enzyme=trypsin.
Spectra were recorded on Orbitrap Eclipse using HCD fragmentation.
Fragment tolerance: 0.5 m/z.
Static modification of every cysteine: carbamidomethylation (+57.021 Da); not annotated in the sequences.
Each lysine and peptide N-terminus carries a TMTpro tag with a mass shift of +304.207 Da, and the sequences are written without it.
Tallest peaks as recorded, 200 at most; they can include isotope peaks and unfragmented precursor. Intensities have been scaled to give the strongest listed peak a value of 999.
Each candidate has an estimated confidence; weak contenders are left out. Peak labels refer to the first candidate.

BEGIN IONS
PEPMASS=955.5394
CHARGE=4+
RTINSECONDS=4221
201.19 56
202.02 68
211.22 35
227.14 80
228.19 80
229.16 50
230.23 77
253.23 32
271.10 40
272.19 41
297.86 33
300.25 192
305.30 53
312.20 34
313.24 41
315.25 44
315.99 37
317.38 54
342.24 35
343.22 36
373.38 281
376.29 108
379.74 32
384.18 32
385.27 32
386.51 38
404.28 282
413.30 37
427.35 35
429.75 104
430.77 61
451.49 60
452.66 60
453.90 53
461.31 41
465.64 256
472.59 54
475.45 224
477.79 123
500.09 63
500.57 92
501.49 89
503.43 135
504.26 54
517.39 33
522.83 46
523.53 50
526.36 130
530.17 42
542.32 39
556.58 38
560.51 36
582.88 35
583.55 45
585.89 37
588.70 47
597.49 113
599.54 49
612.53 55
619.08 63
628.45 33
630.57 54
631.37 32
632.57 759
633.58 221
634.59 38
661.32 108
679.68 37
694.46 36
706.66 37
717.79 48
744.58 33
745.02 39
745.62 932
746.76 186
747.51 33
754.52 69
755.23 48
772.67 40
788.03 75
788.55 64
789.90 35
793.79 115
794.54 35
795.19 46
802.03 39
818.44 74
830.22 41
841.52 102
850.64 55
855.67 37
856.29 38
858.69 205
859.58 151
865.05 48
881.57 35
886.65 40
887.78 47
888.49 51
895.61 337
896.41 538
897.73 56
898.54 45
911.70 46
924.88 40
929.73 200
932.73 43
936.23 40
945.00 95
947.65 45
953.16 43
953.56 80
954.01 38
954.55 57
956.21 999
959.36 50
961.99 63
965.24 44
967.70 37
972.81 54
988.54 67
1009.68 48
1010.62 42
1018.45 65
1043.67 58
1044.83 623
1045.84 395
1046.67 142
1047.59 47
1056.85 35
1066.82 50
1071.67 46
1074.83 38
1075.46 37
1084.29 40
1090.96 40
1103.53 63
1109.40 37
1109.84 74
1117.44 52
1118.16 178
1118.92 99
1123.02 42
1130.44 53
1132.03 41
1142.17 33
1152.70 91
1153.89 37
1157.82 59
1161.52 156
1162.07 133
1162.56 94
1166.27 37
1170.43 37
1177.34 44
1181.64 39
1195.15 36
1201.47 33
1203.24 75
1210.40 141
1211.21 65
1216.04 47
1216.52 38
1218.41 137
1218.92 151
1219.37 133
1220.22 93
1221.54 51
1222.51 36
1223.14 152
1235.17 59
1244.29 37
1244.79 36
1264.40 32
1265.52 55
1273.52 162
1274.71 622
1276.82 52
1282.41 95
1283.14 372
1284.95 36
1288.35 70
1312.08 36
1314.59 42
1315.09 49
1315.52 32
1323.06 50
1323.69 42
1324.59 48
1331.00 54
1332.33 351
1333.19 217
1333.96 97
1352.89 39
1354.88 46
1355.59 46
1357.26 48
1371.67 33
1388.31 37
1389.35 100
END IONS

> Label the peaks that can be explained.
b4 745.62
b3 632.57
b7 1044.83
b7 isotope 1045.84
y12^2 895.61
b1 404.28
b4^2 373.38
b6^2 465.64
a2 475.45
b3 isotope 633.58
b5 858.69
b6 929.73
b4 isotope 746.76
y19-18^2 1273.52
y17^2 1161.52
y18^2 1218.41
b2 503.43
b12^2 793.79
y5-18 597.49
a1 376.29
y19^2 1282.41
y4 500.57
y10^2 788.03
b8 1157.82
b2 isotope 504.26

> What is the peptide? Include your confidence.
VVELLADIVQNSSLEDSQIEKERDVILR
Match probability: 99%

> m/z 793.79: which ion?
It is b12^2 at m/z 793.79: the first 12 residues (VVELLADIVQNS), charge 2+.

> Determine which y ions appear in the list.
y4, y10, y12, y17, y18 and y19.